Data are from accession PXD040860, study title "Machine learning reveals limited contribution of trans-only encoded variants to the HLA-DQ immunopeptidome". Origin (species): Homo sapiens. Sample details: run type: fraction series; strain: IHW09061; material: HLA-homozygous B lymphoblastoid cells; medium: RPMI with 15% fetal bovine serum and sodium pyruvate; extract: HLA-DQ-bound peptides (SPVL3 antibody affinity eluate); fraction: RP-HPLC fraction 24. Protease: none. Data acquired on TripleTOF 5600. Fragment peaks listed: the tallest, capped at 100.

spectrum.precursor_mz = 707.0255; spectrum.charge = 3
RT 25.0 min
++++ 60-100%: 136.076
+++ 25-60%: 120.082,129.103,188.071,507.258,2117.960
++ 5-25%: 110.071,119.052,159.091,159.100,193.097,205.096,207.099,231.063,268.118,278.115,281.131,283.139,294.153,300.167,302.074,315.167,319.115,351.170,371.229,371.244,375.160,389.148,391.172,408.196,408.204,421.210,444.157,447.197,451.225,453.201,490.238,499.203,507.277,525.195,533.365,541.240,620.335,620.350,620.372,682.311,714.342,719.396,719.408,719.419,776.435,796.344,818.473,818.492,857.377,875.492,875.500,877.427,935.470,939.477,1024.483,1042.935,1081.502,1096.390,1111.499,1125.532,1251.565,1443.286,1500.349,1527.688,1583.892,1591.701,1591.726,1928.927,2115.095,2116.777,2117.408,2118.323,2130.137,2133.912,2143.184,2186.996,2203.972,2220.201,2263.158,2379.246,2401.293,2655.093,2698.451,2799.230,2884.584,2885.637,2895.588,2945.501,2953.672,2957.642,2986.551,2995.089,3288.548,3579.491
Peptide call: VNHGVLVVGYGDLNGKEYW, probability 0.99
Modified residues: none | Elemental formula: C98H143N25O28 | Calculated monoisotopic mass: 2118.0534 Da | Share of listed intensity explained: 25% | Species: Homo sapiens
Fragment ions: {"110.071": "immonium H", "136.076": "immonium Y", "159.091": "immonium W", "205.096": "y1", "278.115": "int(GYG)", "294.153": "int(HGV)", "300.167": "int(NGK)", "315.167": "int(GKE)", "391.172": "b4-NH3", "408.196": "b4", "490.238": "b5-NH3", "507.258": "b5", "620.350": "b6", "682.311": "y5", "719.419": "b7", "818.492": "b8", "875.500": "b9", "1024.483": "y8", "1081.502": "y9"}